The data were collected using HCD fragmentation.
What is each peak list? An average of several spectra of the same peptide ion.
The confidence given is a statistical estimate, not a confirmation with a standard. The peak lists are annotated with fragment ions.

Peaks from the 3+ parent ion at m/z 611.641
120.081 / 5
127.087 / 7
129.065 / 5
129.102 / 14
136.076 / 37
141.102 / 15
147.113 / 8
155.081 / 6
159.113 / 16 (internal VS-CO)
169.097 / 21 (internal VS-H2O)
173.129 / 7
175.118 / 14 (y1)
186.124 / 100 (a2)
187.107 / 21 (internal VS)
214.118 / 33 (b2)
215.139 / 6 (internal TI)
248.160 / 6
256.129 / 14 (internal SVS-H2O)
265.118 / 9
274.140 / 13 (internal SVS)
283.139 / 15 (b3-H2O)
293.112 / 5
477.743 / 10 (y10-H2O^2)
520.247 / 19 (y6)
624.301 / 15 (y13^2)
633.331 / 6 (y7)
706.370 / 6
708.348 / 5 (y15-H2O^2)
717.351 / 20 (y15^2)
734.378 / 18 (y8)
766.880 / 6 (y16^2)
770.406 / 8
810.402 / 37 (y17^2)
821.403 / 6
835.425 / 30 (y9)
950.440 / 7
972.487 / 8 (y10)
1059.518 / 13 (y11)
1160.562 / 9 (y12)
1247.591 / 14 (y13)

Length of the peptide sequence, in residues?
Residues: 19.

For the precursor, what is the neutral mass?
Result 1831.901 Da; calc: (m/z − 1.00728) × 3.

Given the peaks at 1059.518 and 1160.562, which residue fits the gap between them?
The spacing of 101.044 matches threonine (T), whose residue mass is 101.048.

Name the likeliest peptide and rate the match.
NVSVSVSTSHTTISGGGSR
Match probability: 99%

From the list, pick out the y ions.
y1, y6, y7, y8, y9, y10, y11, y12, y13, y15, y16 and y17.